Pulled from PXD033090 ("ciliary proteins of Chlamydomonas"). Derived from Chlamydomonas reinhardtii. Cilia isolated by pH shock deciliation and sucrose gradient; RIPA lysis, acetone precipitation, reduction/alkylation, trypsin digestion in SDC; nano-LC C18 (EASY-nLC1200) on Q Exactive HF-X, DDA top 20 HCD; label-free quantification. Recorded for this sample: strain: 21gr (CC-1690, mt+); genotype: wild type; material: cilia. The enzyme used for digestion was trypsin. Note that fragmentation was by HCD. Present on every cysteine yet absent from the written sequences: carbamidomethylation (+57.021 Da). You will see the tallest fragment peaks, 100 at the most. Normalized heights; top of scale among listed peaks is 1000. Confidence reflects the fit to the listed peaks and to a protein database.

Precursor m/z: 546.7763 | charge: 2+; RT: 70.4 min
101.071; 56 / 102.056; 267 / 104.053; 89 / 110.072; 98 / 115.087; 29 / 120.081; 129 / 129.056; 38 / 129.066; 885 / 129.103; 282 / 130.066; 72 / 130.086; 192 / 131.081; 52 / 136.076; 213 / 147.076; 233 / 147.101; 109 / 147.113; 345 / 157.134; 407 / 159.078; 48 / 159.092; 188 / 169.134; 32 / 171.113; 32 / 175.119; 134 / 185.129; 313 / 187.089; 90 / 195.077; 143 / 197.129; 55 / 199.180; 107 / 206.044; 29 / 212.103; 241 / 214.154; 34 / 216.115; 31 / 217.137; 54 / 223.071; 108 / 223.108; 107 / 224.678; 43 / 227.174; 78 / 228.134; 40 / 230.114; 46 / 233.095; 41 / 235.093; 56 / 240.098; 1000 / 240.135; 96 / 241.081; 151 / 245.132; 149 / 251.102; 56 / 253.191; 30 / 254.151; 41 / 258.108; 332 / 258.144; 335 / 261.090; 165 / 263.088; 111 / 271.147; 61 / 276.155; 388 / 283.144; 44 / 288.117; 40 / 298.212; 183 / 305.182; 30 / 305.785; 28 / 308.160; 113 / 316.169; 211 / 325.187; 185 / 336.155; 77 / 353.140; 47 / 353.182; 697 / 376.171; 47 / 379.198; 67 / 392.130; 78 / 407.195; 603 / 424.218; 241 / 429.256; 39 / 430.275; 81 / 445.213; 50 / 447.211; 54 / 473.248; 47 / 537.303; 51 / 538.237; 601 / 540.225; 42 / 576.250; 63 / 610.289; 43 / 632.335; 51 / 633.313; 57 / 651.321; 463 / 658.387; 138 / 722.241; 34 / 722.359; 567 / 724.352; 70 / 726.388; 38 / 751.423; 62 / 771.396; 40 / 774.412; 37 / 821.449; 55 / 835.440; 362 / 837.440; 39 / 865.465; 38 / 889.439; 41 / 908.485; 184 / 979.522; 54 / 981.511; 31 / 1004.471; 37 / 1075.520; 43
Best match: EQLALMMEK (confidence 99%)
Molecular formula: C46H81N11O15S2; Precursor error: +2.3 ppm; Matched intensity: 62%; From protein: Cilia- and flagella-associated protein 53 (CFAP53, A8IRJ7); Location: 319-327; Taxon: Chlamydomonas reinhardtii; Observed mass: 1091.538 Da; Order not shown by the fragments: E1-Q2
Interpreted peaks: Q immonium 101.07, a_1 102.06, M immonium 104.05, y_1-18 129.10, y_1-17 130.09, y_1 147.11, int. LA-28 157.13, int. LA 185.13, int. LM-28 217.14, a_2 230.11, int. ME-28 233.10, int. MM-28 235.09, b_2-18 240.10, b_2-17 241.08, int. LM 245.13, b_2 258.11, y_2-18 258.14, int. ME 261.09, int. MM 263.09, y_2 276.16, int. LAL 298.21, int. ALM 316.17, b_3-18 353.18, int. LMM 376.17, int. MME 392.13, y_3 407.20, b_4-18 424.22, int. LALM 429.26, int. ALMM 447.21, y_8-18(2+) 473.25, b_5-18 537.30, y_4 538.24, y_5-18 633.31, y_5 651.32, y_6 722.36, y_7 835.44